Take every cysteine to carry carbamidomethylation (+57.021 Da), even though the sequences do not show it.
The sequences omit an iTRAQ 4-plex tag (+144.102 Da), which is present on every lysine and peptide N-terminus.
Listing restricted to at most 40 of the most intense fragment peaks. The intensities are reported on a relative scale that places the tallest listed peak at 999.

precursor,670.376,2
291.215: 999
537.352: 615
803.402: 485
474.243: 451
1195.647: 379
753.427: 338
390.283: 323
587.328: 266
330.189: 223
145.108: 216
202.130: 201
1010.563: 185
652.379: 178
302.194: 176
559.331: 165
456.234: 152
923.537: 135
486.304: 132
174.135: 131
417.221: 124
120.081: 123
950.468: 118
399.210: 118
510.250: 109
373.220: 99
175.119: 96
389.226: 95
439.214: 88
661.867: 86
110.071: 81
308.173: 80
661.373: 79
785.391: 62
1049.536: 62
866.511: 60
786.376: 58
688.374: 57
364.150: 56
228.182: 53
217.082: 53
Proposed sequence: GQSGITDFVK
Match probability: 0.99
Lower-ranked matches: n/a
Molecular formula: C54[13C]6H98N14[15N]2O18
Matched intensity: 85%
Residues whose order the peaks leave open: none
Interpreted peaks:
120.08: Imm-F
145.11: tag ion
174.14: a1
202.13: b1
217.08: TD internal
291.22: y1
302.19: a2
330.19: b2
364.15: TDF internal
389.23: a3
390.28: y2
399.21: b3-H2O
417.22: b3
456.23: b4-H2O
474.24: b4
537.35: y3
559.33: a5
587.33: b5
652.38: y4
661.37: precursor-H2O²⁺
661.87: precursor-NH3²⁺
688.37: b6
753.43: y5
785.39: b7-H2O
786.38: b7-NH3
803.40: b7
866.51: y6
923.54: y7
950.47: b8
1010.56: y8
1049.54: b9

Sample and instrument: The sample comes from Mus musculus. The proteins had been digested by trypsin. Recorded on Q Exactive.